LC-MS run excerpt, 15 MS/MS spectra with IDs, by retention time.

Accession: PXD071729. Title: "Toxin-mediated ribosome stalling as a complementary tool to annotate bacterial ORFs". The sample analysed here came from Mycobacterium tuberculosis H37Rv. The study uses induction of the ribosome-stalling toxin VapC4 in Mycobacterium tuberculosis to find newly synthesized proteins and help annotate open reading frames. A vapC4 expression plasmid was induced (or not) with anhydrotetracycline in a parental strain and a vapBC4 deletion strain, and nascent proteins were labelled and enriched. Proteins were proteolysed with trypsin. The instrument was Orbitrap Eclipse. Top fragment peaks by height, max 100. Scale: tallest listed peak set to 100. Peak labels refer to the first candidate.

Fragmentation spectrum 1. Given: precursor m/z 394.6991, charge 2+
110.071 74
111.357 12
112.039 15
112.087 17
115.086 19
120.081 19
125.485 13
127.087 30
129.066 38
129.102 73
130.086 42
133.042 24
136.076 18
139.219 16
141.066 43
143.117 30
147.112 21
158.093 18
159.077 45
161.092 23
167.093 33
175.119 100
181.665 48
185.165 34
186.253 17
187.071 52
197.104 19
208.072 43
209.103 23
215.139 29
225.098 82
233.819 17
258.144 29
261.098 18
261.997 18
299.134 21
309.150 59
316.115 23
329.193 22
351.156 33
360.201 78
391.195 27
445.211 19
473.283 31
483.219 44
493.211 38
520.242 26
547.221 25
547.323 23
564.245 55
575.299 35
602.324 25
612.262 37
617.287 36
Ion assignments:
175.119 y1
360.201 y4
473.283 y5
602.324 y6
187.071 b2
316.115 b3
158.093 y1-NH3
159.077 a2
112.087 imm. R-NH3
Leading candidate: ADEIGAGR [fairly high]
PTMs: none
Theoretical neutral mass: 787.3824 Da
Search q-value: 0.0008
Organism: Mycobacterium tuberculosis
Order not shown by the fragments: A1-D2, G5-G7

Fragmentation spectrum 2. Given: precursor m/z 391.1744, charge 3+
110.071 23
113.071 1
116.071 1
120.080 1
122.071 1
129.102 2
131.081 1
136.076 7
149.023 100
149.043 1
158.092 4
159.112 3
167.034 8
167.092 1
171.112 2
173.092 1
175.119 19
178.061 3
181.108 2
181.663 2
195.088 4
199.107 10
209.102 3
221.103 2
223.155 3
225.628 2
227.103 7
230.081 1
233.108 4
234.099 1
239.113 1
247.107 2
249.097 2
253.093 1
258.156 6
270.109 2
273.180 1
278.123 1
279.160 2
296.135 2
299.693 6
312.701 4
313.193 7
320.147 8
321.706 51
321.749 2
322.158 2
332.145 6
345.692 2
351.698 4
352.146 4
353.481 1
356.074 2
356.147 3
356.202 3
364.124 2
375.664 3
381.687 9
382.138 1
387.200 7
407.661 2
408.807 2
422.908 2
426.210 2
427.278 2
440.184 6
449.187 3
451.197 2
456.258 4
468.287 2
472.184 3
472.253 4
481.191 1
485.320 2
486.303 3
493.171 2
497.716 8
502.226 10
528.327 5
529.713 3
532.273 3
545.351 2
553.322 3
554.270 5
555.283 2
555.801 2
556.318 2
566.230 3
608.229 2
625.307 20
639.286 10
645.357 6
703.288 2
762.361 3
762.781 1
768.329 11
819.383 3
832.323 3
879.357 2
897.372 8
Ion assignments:
175.119 y1
322.158 y2
451.197 y3
566.230 y4
703.288 y5
352.146 y5++
832.323 y6
481.191 y7++
529.713 y8++
353.481 y8+++
158.092 y1-NH3
258.156 y2-CH4SO
387.200 y3-CH4SO
502.226 y4-CH4SO
639.286 y5-CH4SO
320.147 y5-CH4SO++
768.329 y6-CH4SO
407.661 y6-H2O++
897.372 y7-CH4SO
449.187 y7-CH4SO++
472.184 y7-H2O++
497.716 y8-CH4SO++
110.071 imm. H
Leading candidate: LPEEHDEM(+15.99)R [fairly high]
PTMs: oxidation on M8
Theoretical neutral mass: 1170.4975 Da
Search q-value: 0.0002
Organism: Mycobacterium tuberculosis
Order not shown by the fragments: none

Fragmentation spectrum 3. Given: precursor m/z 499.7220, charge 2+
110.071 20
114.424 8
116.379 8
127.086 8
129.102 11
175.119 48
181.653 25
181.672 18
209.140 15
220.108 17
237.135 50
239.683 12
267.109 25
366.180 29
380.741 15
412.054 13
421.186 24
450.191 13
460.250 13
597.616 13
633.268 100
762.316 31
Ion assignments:
175.119 y1
421.186 y3
633.268 y5
762.316 y6
450.191 y7++
237.135 b2
366.180 b3
209.140 a2
267.109 int(HE)
110.071 imm. H
Leading candidate: VHEPDMDR [high]
PTMs: none
Theoretical neutral mass: 997.4287 Da
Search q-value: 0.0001
Organism: Mycobacterium tuberculosis
Order not shown by the fragments: P4-D5, M6-D7

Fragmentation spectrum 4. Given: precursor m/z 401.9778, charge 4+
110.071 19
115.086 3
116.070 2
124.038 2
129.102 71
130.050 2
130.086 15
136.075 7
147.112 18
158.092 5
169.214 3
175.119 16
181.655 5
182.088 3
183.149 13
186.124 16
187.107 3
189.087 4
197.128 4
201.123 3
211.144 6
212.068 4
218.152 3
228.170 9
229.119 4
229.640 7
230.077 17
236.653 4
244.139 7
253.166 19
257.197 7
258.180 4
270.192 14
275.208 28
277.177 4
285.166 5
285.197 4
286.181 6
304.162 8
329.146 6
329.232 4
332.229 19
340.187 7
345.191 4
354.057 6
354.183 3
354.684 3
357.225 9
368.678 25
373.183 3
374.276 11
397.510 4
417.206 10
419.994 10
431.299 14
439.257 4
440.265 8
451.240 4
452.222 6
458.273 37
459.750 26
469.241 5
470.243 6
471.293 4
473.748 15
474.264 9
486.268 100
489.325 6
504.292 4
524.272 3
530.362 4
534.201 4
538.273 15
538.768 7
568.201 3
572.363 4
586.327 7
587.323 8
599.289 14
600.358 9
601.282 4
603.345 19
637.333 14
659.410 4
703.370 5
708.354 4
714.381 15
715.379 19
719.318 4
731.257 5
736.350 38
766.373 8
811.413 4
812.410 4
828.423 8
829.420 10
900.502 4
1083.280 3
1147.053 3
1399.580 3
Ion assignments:
147.112 y1
275.208 y2
332.229 y3
431.299 y4
530.362 y5
659.410 y6
285.166 b2
470.243 b4
599.289 b5
736.350 b6
368.678 b6++
417.206 b7++
473.748 b8++
538.273 b9++
637.333 b11++
129.102 y1-H2O
130.086 y1-NH3
257.197 y2-H2O
258.180 y2-NH3
719.318 b6-NH3
708.354 a6
340.187 int(PIE)
439.257 int(PIEV)
110.071 imm. H
Leading candidate: RQNAEHPIEVVGKK [high]
PTMs: none
Theoretical neutral mass: 1603.8794 Da
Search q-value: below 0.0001
Organism: Mycobacterium tuberculosis
Order not shown by the fragments: R1-Q2, N3-A4
Probably mixed in: LRSEIDNVKK (3+), giving b2 270.192, b3 357.225, y3 374.276, b4 486.268, y5 603.345, b6 714.381, b7 828.423

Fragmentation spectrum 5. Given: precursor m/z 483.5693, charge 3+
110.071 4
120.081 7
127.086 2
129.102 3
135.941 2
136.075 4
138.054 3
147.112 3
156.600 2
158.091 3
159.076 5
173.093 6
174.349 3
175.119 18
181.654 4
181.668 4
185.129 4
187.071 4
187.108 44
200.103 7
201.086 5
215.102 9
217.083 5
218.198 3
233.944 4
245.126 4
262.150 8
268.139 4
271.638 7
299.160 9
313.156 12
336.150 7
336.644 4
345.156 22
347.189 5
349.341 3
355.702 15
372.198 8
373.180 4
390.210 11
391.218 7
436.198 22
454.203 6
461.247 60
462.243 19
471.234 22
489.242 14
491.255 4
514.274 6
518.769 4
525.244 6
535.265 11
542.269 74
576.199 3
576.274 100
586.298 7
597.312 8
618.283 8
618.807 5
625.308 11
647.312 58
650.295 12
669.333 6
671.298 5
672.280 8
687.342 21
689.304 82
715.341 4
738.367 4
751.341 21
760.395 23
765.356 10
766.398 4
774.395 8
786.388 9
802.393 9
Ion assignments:
175.119 y1
262.150 y2
390.210 y3
461.247 y4
576.274 y5
647.312 y6
760.395 y7
471.234 b4
542.269 b5
271.638 b5++
689.304 b6
345.156 b6++
802.393 b7
158.091 y1-NH3
245.126 y2-NH3
372.198 y3-H2O
373.180 y3-NH3
268.139 b2-NH3
454.203 b4-NH3
525.244 b5-NH3
625.308 b6-CH4SO
671.298 b6-H2O
672.280 b6-NH3
336.150 b6-H2O++
336.644 b6-NH3++
514.274 a5
774.395 a7
159.076 int(AD-CO)
185.129 int(LA)
187.071 int(AD)
200.103 int(AQ)
Leading candidate: QRADAM(+15.99)LADAQSR [high]
PTMs: oxidation on M6
Theoretical neutral mass: 1447.6838 Da
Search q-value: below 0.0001
Organism: Mycobacterium tuberculosis
Order not shown by the fragments: Q1-D4
Probably mixed in: DVTDVGM(+15.99)GR (2+), giving b2 215.102, y4 436.198, y5 535.265, y6 650.295, y7 751.341

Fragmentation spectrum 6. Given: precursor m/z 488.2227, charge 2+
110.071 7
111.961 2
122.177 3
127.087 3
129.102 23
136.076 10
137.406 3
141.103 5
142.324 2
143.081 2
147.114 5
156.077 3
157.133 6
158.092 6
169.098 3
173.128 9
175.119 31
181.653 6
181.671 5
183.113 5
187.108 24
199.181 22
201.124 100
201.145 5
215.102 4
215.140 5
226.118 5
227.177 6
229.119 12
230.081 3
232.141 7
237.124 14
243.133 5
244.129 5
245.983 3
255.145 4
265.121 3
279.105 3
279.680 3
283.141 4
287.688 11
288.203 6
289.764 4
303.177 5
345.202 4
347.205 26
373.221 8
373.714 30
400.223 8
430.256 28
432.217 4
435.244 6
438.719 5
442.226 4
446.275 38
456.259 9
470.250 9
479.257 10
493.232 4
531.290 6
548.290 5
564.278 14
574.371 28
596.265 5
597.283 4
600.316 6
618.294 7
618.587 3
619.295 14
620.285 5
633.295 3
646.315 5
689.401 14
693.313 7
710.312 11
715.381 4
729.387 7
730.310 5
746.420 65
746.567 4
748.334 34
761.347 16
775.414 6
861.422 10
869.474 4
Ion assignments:
175.119 y1
432.217 y4
531.290 y5
646.315 y6
761.347 y7
215.102 b2
158.092 y1-NH3
187.108 a2
Leading candidate: DVDDVAGER [fairly high]
PTMs: none
Theoretical neutral mass: 974.4305 Da
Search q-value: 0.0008
Organism: Mycobacterium tuberculosis
Order not shown by the fragments: D1-V2, A6-E8
Probably mixed in: DLGDKVTAR (2+), giving b2 229.119, y3 347.205, y4 446.275, y5 574.371, y7 746.420

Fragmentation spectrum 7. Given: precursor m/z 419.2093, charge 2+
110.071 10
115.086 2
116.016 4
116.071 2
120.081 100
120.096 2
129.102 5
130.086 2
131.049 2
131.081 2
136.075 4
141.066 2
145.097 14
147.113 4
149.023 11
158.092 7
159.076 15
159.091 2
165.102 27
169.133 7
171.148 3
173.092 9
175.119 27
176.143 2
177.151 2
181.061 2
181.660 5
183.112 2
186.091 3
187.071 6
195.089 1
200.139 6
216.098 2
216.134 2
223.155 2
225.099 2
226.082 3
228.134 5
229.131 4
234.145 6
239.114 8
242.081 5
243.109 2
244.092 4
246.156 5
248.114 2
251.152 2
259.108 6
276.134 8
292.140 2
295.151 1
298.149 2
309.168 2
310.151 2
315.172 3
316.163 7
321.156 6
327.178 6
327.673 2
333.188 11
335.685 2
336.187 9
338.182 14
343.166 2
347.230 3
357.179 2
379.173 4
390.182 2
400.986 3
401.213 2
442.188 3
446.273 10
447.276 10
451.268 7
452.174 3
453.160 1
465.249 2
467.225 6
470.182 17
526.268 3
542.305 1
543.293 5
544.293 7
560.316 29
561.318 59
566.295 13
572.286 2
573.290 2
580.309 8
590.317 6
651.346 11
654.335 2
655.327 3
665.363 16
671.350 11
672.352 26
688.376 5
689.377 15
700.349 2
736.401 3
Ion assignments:
175.119 y1
338.182 y2
451.268 y3
580.309 y4
651.346 y5
187.071 b2
158.092 y1-NH3
321.156 y2-NH3
159.076 a2
136.075 imm. Y
Leading candidate: DAAEIYR [fairly high]
PTMs: none
Theoretical neutral mass: 836.4028 Da
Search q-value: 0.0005
Organism: Mycobacterium tuberculosis
Order not shown by the fragments: D1-A2
Probably mixed in: FQNLSAR (2+), giving y2 246.156, b2 276.134, y3 333.188, y4 446.273, y5 560.316, y6 688.376

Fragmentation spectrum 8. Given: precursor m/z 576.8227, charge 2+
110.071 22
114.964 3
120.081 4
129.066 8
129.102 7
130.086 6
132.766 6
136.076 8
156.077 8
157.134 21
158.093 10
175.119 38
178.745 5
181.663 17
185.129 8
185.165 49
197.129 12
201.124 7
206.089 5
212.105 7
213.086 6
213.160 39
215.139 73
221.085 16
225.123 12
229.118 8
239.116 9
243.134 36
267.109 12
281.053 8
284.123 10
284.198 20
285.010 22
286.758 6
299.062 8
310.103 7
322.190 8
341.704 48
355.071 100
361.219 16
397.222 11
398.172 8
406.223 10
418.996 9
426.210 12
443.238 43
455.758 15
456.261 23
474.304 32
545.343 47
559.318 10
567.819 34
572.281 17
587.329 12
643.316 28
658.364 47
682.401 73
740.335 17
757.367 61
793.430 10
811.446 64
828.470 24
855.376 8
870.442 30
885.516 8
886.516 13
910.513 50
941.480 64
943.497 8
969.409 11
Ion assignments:
175.119 y1
361.219 y3
474.304 y4
545.343 y5
682.401 y6
341.704 y6++
811.446 y7
406.223 y7++
910.513 y8
455.758 y8++
243.134 b2
158.093 y1-NH3
793.430 y7-H2O
397.222 y7-H2O++
225.123 b2-H2O
215.139 a2
567.819 precursor-H2O++
322.190 int(HAI)
110.071 imm. H
Leading candidate: EIVEHAISVR [high]
PTMs: none
Theoretical neutral mass: 1151.6299 Da
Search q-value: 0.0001
Organism: Mycobacterium tuberculosis
Order not shown by the fragments: E1-I2, S8-V9
Probably mixed in: VIAINAEPNGR (2+), giving b2 213.160, b3 284.198, y4 443.238, y5 572.281, y6 643.316, y8 870.442, y9 941.480

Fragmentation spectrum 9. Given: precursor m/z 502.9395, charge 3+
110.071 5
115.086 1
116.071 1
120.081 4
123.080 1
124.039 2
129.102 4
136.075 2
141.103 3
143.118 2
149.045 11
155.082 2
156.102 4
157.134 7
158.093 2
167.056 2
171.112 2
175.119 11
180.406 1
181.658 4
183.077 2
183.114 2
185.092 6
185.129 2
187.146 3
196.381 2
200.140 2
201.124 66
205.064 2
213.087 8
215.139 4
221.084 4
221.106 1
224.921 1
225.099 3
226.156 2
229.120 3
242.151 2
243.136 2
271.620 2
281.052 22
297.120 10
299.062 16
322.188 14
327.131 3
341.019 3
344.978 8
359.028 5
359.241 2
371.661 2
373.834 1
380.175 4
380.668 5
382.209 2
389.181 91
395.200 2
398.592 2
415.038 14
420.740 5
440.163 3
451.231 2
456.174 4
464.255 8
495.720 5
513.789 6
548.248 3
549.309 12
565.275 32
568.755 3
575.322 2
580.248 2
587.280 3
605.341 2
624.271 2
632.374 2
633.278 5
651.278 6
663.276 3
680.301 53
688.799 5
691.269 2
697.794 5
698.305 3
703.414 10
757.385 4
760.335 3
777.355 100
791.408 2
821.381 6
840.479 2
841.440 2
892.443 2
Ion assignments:
632.374 y5
703.414 y6
840.479 y7
420.740 y7++
464.255 y8++
513.789 y9++
549.309 y10++
183.077 b2
297.120 b3
129.102 y1-H2O
200.140 y3-NH3++
155.082 a2
110.071 imm. H
Leading candidate: (-17.03)-QANLAVSHAESIRK [fairly high]
PTMs: cyclisation to pyroglutamate on the N-terminus
Theoretical neutral mass: 1505.7950 Da
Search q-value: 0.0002
Organism: Mycobacterium tuberculosis
Order not shown by the fragments: Q1-A2, E10-K14
Probably mixed in: DIPDNEFR (2+), giving y1 175.119, b2 229.120, y2 322.188, y3 451.231, y4 565.275, y5 680.301, y6 777.355

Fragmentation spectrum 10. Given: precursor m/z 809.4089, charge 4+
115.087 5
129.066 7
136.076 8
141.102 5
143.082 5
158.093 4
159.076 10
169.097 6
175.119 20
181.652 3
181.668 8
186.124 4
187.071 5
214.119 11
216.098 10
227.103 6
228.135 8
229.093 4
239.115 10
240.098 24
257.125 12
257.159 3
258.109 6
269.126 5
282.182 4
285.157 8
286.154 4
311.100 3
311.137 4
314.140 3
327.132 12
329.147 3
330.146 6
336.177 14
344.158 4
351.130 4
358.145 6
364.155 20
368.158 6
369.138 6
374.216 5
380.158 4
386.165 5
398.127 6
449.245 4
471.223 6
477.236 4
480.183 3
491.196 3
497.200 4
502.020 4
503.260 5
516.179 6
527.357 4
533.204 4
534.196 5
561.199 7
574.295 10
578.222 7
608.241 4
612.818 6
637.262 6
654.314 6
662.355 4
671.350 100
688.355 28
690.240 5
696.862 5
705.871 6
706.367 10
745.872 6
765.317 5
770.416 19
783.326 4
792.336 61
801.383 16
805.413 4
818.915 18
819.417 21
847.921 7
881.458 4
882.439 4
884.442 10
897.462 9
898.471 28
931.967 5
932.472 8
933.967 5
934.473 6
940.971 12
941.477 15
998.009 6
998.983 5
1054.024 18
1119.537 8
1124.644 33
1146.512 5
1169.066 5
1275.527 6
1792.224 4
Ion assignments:
175.119 y1
374.216 y3
503.260 y4
574.295 y5
671.350 y6
336.177 y6++
770.416 y7
898.471 y8
143.082 b2
214.119 b3
285.157 b4
471.223 b6
819.417 b18++
847.921 b19++
897.462 b20++
940.971 b21++
1054.024 b23++
1119.537 b24++
1169.066 b25++
158.093 y1-NH3
286.154 y2-NH3
654.314 y6-NH3
881.458 y8-NH3
801.383 b10-H2O
931.967 b21-H2O++
932.472 b21-NH3++
115.087 a2
186.124 a3
228.135 int(AGV)
257.125 int(NAA)
258.109 int(AAD)
311.137 int(EAQ-H2O)
329.147 int(EAQ)
358.145 int(PEM)
941.477 b21++ 13C
Leading candidate: AAAAADPGPPTRPAHNAAGVSPEMVQVPAEAQR [high]
PTMs: none
Theoretical neutral mass: 3233.6000 Da
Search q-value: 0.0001
Organism: Mycobacterium tuberculosis
Order not shown by the fragments: A5-D6, P7-A18, P22-E23, A31-Q32

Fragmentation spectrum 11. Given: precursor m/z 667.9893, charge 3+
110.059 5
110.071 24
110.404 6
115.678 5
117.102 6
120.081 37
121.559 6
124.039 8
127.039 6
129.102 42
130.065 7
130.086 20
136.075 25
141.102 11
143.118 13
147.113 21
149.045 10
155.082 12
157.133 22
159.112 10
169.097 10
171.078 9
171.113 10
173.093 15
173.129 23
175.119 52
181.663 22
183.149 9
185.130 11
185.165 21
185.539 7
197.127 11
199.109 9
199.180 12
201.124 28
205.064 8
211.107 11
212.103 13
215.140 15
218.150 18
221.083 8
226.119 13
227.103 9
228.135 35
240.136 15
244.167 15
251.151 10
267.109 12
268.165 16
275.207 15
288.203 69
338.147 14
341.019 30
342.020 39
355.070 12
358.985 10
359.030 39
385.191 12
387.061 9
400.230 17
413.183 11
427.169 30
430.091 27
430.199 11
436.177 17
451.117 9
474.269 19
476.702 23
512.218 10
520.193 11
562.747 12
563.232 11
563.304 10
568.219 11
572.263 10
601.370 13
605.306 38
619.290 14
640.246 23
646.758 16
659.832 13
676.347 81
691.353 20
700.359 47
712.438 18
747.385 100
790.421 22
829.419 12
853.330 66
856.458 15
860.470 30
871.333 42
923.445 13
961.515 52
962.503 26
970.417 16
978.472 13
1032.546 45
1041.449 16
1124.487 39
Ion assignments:
175.119 y1
288.203 y2
474.269 y4
605.306 y5
676.347 y6
747.385 y7
860.470 y8
961.515 y9
1032.546 y10
267.109 b2
338.147 b3
640.246 b6
871.333 b9
436.177 b9++
970.417 b10
1041.449 b11
853.330 b9-H2O
427.169 b9-H2O++
476.702 b10-H2O++
512.218 b11-H2O++
1124.487 b12-H2O
562.747 b12-H2O++
619.290 b13-H2O++
143.118 int(VA-CO)
155.082 int(AT-H2O)
157.133 int(LA-CO)
171.113 int(VA)
173.093 int(AT)
185.130 int(LA)
197.127 int(TL-H2O)
215.140 int(TL)
110.071 imm. H
Leading candidate: HEAAC(+57.02)ASGSVATLAAMADLR [high]
PTMs: carbamidomethylation on C5
Theoretical neutral mass: 2000.9408 Da
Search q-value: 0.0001
Organism: Mycobacterium tuberculosis
Order not shown by the fragments: H1-E2, A4-A6, S7-S9, A17-D18

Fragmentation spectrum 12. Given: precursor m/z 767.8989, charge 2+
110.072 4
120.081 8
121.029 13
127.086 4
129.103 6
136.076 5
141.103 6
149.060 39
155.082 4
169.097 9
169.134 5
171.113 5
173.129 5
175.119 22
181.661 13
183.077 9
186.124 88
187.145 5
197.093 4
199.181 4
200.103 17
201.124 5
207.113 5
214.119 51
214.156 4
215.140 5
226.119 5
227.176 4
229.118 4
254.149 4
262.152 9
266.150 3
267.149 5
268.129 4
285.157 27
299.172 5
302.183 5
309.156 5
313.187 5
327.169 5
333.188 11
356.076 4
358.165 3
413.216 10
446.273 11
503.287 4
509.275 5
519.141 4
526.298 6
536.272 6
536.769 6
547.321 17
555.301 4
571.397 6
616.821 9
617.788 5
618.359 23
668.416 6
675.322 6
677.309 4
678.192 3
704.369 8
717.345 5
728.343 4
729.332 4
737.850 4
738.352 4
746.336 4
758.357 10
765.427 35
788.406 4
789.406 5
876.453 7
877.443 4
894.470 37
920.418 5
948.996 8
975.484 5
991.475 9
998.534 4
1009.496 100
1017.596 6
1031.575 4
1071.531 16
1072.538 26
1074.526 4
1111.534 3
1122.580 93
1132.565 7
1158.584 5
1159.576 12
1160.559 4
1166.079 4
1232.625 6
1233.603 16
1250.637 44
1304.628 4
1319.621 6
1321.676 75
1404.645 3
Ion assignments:
175.119 y1
262.152 y2
333.188 y3
446.273 y4
547.321 y5
618.359 y6
765.427 y7
894.470 y8
1009.496 y9
1122.580 y10
1250.637 y11
1321.676 y12
214.119 b2
285.157 b3
413.216 b4
526.298 b5
876.453 y8-H2O
877.443 y8-NH3
1232.625 y11-H2O
1233.603 y11-NH3
616.821 y11-H2O++
197.093 b2-NH3
267.149 b3-H2O
268.129 b3-NH3
509.275 b5-NH3
186.124 a2
171.113 int(VA)
187.145 int(TL-CO)
200.103 int(AQ)
201.124 int(LD-CO)
215.140 int(TL)
229.118 int(LD)
299.172 int(VAQ)
313.187 int(AQL)
358.165 int(LDE)
120.081 imm. F
Leading candidate: NVAQLDEFATLASR [high]
PTMs: none
Theoretical neutral mass: 1533.7787 Da
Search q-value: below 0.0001
Organism: Mycobacterium tuberculosis
Order not shown by the fragments: N1-V2

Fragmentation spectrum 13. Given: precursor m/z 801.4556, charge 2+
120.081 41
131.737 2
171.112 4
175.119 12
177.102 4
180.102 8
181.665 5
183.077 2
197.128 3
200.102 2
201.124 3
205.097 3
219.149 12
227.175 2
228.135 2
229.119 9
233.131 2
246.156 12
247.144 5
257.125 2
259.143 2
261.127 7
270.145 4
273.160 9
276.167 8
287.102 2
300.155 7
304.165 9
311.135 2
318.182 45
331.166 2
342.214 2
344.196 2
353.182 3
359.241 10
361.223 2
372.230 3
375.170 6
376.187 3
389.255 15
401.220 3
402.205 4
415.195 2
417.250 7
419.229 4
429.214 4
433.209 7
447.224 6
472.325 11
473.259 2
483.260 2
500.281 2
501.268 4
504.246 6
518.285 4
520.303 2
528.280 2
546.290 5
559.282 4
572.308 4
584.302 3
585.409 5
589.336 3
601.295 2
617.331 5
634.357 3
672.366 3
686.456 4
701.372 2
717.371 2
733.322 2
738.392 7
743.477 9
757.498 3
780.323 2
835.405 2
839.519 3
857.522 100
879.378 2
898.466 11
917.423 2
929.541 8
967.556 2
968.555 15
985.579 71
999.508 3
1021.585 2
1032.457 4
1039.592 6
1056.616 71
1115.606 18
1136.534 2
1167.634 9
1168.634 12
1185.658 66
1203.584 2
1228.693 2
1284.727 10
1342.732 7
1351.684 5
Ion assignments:
175.119 y1
246.156 y2
359.241 y3
472.325 y4
585.409 y5
686.456 y6
743.477 y7
857.522 y9
985.579 y10
1056.616 y11
1185.658 y12
1284.727 y13
171.112 b2
318.182 b3
417.250 b4
546.290 b5
617.331 b6
342.214 y3-NH3
968.555 y10-NH3
1039.592 y11-NH3
520.303 y11-NH3++
1168.634 y12-NH3
634.357 y13-NH3++
528.280 b5-H2O
389.255 a4
589.336 a6
177.102 int(GF-CO)
200.102 int(AQ)
201.124 int(VE-CO)
205.097 int(GF)
219.149 int(FV-CO)
227.175 int(IL)
229.119 int(VE)
247.144 int(FV)
257.125 int(AQG)
300.155 int(VEA)
304.165 int(GFV)
376.187 int(FVE)
433.209 int(GFVE)
447.224 int(FVEA)
120.081 imm. F
Leading candidate: LGFVEAQGGGTILLAR [high]
PTMs: none
Theoretical neutral mass: 1600.8937 Da
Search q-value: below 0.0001
Organism: Mycobacterium tuberculosis
Order not shown by the fragments: L1-G2
Probably mixed in: LM(+15.99)NLGEGDTLLAIAR (2+), giving b2 261.127, b3 375.170, y7 757.498, y9 929.541, y11 1115.606, y12 1228.693, y13 1342.732

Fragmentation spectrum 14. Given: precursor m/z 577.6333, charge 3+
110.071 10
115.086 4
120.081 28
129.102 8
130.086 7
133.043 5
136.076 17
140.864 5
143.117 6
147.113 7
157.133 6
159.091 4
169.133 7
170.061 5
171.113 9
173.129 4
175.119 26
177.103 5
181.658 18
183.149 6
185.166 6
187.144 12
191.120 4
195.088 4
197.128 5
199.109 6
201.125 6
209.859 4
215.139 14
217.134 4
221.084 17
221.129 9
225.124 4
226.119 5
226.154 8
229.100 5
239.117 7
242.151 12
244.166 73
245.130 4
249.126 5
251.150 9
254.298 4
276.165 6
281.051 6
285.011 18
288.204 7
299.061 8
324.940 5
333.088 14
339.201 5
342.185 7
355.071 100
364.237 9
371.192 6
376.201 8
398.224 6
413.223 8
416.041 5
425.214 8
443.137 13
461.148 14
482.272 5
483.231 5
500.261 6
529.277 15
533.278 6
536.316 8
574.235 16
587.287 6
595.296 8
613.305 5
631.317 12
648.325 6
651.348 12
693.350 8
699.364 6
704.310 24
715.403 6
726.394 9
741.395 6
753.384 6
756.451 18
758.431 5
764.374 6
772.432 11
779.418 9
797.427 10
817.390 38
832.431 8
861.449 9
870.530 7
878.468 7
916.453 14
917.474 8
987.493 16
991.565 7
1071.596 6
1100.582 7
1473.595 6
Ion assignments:
147.113 y1
244.166 y2
704.310 y6
817.390 y7
916.453 y8
987.493 y9
1100.582 y10
215.139 b2
631.317 b6
129.102 y1-H2O
130.086 y1-NH3
226.154 y2-H2O
197.128 b2-H2O
613.305 b6-H2O
726.394 b7-H2O
797.427 b8-H2O
187.144 a2
333.088 int(C(+57.02)GD)
342.185 int(PML)
413.223 int(PMLA)
461.148 int(QC(+57.02)GD)
133.043 imm. C(cam)
Leading candidate: LTTSPMLAVLQC(+57.02)GDPK [high]
PTMs: carbamidomethylation on C12
Theoretical neutral mass: 1729.8743 Da
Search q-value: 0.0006
Organism: Mycobacterium tuberculosis
Order not shown by the fragments: L1-T2, T3-M6, Q11-D14

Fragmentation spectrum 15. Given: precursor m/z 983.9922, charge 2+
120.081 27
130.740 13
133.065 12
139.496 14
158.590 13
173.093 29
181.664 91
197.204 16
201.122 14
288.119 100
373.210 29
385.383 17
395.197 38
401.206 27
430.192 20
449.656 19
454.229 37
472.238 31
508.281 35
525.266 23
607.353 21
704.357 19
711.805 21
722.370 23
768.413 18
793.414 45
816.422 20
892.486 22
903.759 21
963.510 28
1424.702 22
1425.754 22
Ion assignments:
395.197 y3
508.281 y4
607.353 y5
722.370 y6
793.414 y7
892.486 y8
963.510 y9
1424.702 y13
173.093 b2
288.119 b3
401.206 b4
472.238 b5
704.357 y6-H2O
454.229 b5-H2O
525.266 b6-H2O
373.210 a4
120.081 imm. F
Leading candidate: TADIAAGFQEAVADVLTM(+15.99)K [high]
PTMs: oxidation on M18
Theoretical neutral mass: 1965.9717 Da
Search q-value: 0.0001
Organism: Mycobacterium tuberculosis
Order not shown by the fragments: T1-A2, G7-E10, T17-K19